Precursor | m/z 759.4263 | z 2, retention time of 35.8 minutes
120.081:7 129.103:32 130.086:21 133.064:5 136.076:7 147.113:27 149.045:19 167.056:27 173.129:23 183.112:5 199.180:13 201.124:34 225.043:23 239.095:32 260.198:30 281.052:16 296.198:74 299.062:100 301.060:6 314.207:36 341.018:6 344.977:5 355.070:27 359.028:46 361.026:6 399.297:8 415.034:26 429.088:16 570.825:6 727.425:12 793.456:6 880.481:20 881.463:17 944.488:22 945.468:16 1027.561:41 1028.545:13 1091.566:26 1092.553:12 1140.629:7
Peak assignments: immonium F 120.08; y1-H2O+ 129.10; y1-NH3+ 130.09; y1+ 147.11; a2+ 173.13; b2-H2O+ 183.11; b2+ 201.12; y2+ 260.20; b3-H2O+ 296.20; b3+ 314.21; parent-CH4SO++ 727.43; y7-CH4SO+ 793.46; y8+ 944.49; y9-CH4SO+ 1027.56; y9+ 1091.57
Top hit: LSLIFSHM[Oxidation]LAELK (0.95)
Mods: oxidation on M8
Chemical formula: C70H116N16O19S
Theoretical neutral mass: 1516.8323 Da
Precursor mass error: +3.8 ppm
Backbone bonds with an ion: 6 of 12
Order not shown by the fragments: L1-S2, S6-E11

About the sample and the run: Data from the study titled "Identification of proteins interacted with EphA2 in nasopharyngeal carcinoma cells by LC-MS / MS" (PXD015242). The sample originates from Homo sapiens. Sample details: strain: 5-8F nasopharyngeal carcinoma cell line; material: cell lysate; health: nasopharyngeal carcinoma; extract: anti-EphA2 co-immunoprecipitate, SDS-PAGE in-gel tryptic digest. Enzyme: trypsin. Instrument and fragmentation method: Q Exactive, HCD.